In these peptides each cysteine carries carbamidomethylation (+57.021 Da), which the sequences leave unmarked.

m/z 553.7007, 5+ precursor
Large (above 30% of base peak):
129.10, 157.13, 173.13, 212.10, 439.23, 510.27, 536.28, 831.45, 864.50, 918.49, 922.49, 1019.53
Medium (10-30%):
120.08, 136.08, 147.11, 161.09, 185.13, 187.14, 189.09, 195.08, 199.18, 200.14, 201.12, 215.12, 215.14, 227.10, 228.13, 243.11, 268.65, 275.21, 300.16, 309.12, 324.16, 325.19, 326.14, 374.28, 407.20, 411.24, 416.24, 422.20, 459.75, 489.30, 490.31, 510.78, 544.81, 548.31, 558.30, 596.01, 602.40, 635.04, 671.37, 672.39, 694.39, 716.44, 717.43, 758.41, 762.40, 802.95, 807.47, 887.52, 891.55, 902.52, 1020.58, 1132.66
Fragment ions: 147.11 is y(1), 275.21 is y(2), 374.28 is y(3), 489.30 is y(4), 602.40 is y(5), 716.44 is y(6), 831.45 is y(7), 416.24 is y(7)(2+), 918.49 is y(8), 459.75 is y(8)(2+), 1019.53 is y(9), 510.27 is y(9)(2+), 212.10 is b(2), 326.14 is b(3), 439.23 is b(4), 536.28 is b(5), 129.10 is y(1)-H2O, 558.30 is y(10)-NH3(2+), 671.37 is y(12)-H2O(2+), 195.08 is b(2)-NH3, 309.12 is b(3)-NH3, 422.20 is b(4)-NH3, 411.24 is a(4), 161.09 is int TS-CO, 173.13 is int TV-CO, 187.14 is int LT-CO, 189.09 is int TS, 200.14 is int NL-CO, 201.12 is int TV, 215.14 is int LT, 227.10 is int PE, 228.13 is int NL, 324.16 is int PPE, 325.19 is int PNL
Top hit: NPNLPPETVDSLKNILTSN[Deamidated]NIDVKK
Estimated confidence: fair
Also possible: NPNLPPETVDSLKNILTSNN[Deamidated]IDVKK (speculative)
Protein match: Apolipoprotein D (APOD, P05090); Protein positions: 152-176; Organism: Homo sapiens; Neutral mass: 2763.467 Da

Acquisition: The sample comes from Homo sapiens. Digest: trypsin. Spectra were acquired by HCD fragmentation.